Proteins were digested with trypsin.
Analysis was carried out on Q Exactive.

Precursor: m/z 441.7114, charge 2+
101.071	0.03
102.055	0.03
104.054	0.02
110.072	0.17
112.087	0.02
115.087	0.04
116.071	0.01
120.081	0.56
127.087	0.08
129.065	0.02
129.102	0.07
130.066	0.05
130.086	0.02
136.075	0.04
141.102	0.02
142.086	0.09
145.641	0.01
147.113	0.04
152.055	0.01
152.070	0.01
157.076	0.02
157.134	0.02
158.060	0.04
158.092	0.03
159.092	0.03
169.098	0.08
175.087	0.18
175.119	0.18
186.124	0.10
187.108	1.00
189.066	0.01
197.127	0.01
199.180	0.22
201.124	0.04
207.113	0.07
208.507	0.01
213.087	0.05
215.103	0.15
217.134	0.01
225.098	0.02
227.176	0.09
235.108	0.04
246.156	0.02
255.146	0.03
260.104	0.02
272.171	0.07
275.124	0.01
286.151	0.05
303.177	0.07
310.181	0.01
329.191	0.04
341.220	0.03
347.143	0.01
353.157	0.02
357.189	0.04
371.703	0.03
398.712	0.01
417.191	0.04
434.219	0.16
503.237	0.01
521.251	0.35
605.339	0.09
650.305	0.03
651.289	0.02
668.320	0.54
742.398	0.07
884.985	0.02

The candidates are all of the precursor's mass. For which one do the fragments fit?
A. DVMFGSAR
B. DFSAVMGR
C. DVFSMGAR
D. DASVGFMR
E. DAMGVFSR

C - DVFSMGAR.

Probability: 99%
Ion assignments:
| m/z | ion |
|---|---|
| 187.108 | a2 |
| 120.081 | imm(F) |
| 668.320 | y6 |
| 521.251 | y5 |
| 175.119 | y1 |
| 434.219 | y4 |
| 215.103 | b2 |
| 207.113 | int(FS-CO) |
| 303.177 | y3 |
| 286.151 | y3-NH3 |
| 235.108 | int(FS) |
| 417.191 | y4-NH3 |
| 650.305 | y6-H2O |
| 158.092 | y1-NH3 |
| 101.071 | int(GA-CO) |
| 112.087 | imm(R-NH3) |
| 104.054 | imm(M) |
| 246.156 | y2 |
| 129.065 | int(GA) |
| 651.289 | y6-NH3 |
| 503.237 | y5-H2O |